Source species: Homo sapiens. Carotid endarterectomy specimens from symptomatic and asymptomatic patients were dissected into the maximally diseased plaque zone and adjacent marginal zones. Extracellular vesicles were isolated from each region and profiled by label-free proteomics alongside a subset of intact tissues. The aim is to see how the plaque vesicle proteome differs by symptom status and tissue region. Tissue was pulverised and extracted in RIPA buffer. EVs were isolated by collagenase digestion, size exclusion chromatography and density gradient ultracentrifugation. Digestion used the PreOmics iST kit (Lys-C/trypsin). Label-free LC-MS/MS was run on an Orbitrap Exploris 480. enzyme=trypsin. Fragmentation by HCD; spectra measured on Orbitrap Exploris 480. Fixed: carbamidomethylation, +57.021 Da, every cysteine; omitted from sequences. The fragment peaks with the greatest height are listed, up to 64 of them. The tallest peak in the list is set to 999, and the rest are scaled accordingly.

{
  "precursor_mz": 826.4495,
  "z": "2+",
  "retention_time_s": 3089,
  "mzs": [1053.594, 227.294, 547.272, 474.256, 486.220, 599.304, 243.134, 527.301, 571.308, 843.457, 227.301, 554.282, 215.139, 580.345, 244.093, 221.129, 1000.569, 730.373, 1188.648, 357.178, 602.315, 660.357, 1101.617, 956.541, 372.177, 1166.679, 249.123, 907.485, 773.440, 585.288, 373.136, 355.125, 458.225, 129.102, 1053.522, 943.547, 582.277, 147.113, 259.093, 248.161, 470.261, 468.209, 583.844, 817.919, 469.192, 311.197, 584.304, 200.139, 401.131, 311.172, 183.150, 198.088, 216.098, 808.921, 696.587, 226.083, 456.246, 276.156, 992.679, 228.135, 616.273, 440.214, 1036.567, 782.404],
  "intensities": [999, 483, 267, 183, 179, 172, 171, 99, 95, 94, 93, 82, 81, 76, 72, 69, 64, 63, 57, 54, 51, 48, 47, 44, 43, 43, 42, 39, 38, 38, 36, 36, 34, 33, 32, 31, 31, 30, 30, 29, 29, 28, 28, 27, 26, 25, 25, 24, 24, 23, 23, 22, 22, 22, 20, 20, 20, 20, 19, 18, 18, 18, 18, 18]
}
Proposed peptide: LEENLPILQQPTEK
Confidence: secure, 99%
Next best: none in contention
PTMs: none
Elemental formula: C73H122N18O25
Protein match: Perilipin-3 (PLIN3, O60664)
Position in protein: 103-116
Order taken from the database: L1-E2, P11-T12
Assigned peaks: 147.11 [y1], 276.16 [y2], 474.26 [y4], 602.32 [y5], 730.37 [y6], 843.46 [y7], 956.54 [y8], 1053.59 [y9], 527.30 [y9 2+], 1166.68 [y10], 583.84 [y10 2+], 243.13 [b2], 372.18 [b3], 486.22 [b4], 599.30 [b5], 129.10 [y1-H2O], 456.25 [y4-H2O], 584.30 [y5-H2O], 585.29 [y5-NH3], 470.26 [y8-NH3 2+], 1036.57 [y9-NH3], 468.21 [b4-H2O], 469.19 [b4-NH3], 582.28 [b5-NH3], 215.14 [a2], 458.23 [a4], 571.31 [a5], 200.14 [internal NL-CO], 216.10 [internal EN-CO], 226.08 [internal EN-H2O], 228.14 [internal NL], 244.09 [internal EN], 259.09 [internal EE], 355.13 [internal EEN-H2O], 357.18 [internal ENL], 373.14 [internal EEN], 580.35 [internal PILQQ]
Probable second peptide in the scan: TFNTSTGGLLLPSDTK (2+), giving 248.16 [y2], 249.12 [b2], 547.27 [y5], 660.36 [y6], 773.44 [y7], 943.55 [y9], 1000.57 [y10], 1101.62 [y11], 1188.65 [y12]